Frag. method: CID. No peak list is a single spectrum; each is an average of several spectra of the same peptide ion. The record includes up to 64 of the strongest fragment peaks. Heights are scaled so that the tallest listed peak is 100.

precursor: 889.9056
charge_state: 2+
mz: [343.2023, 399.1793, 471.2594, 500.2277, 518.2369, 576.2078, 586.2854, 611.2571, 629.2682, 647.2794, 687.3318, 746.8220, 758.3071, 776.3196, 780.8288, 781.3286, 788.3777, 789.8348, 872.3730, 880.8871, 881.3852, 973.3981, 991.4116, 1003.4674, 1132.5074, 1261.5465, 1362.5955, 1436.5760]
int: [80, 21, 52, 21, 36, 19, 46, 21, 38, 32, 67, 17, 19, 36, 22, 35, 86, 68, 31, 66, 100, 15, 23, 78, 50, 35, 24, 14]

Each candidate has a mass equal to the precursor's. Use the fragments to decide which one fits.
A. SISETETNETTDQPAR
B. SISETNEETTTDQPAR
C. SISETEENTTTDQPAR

C: SISETEENTTTDQPAR. The matched b and y ions number 13 for A, 11 for B and 15 for C.

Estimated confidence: almost certain, 99%
Matched peaks:
- 881.3852: precursor-NH3 2+
- 788.3777: y7
- 343.2023: y3
- 1003.4674: y9
- 789.8348: y14 2+
- 687.3318: y6
- 880.8871: precursor-H2O 2+
- 471.2594: y4
- 1132.5074: y10
- 586.2854: y5
- 629.2682: b6-H2O
- 518.2369: b5
- 776.3196: b7
- 781.3286: y14-NH3 2+
- 1261.5465: y11
- 647.2794: b6
- 1362.5955: y12
- 991.4116: b9
- 780.8288: y14-H2O 2+
- 399.1793: b4-H2O
- 500.2277: b5-H2O
- 758.3071: b7-H2O
- 973.3981: b9-H2O
- 1436.5760: b13